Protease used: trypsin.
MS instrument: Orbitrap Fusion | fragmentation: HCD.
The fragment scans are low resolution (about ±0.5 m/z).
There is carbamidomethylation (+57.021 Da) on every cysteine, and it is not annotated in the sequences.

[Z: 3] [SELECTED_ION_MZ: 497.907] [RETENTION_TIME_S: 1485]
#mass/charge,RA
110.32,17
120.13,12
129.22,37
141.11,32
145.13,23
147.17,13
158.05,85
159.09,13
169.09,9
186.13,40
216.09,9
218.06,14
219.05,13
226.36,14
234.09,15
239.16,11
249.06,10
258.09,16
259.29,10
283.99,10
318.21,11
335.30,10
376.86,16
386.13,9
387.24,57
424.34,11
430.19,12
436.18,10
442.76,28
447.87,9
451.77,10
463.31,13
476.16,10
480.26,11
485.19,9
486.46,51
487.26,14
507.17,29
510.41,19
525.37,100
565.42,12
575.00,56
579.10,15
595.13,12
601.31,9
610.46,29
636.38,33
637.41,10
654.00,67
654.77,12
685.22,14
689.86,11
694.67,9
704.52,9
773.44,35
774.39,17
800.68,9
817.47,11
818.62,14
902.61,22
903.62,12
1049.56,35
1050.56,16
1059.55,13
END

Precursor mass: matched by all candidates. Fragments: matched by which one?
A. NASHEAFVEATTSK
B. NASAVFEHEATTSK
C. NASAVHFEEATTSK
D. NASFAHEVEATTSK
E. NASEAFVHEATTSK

Option B, NASAVFEHEATTSK. Totals of matched b and y ions: 12 for A, 20 for B, 16 for C, 12 for D and 15 for E.

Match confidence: confident
Assignments: imm. H = 110.32; imm. F = 120.13; y1-18 = 129.22; y1 = 147.17; a2 = 158.05; b2-17 = 169.09; b2 = 186.13; y2-18 = 216.09; y2 = 234.09; y3-17 = 318.21; y3 = 335.30; y7^2 = 387.24; y4 = 436.18; y8^2 = 451.77; y5 = 507.17; y9^2 = 525.37; y10^2 = 575.00; y11^2 = 610.46; y6 = 636.38; y6 iso1 = 637.41; y12^2 = 654.00; y7 = 773.44; y7 iso1 = 774.39; y8 = 902.61; y8 iso1 = 903.62; y9 = 1049.56; y9 iso1 = 1050.56